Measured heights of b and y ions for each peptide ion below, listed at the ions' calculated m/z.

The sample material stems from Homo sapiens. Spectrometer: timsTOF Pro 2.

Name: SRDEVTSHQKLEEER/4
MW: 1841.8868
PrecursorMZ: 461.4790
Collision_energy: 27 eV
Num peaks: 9
304.162 75 y2
433.204 47 y3
488.210 100 b4
562.247 49 y4
675.331 53 y5
803.426 39 y6
912.417 37 b8
931.484 18 y7
1040.476 61 b9

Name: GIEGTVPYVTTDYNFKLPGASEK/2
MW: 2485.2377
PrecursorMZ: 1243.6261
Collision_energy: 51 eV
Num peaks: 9
363.187 21 y3
557.293 100 b6
588.299 36 y6
701.383 38 y7
817.409 53 b8
916.477 8 b9
1253.652 31 y11
1570.775 7 y14
1669.843 7 y15

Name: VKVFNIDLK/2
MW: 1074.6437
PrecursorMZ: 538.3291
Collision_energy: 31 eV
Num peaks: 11
228.171 31 b2
260.197 20 y2
327.239 71 b3
375.224 58 y3
488.308 25 y4
588.350 27 b5
602.351 65 y5
701.434 22 b6
749.419 100 y6
848.488 42 y7
976.583 21 y8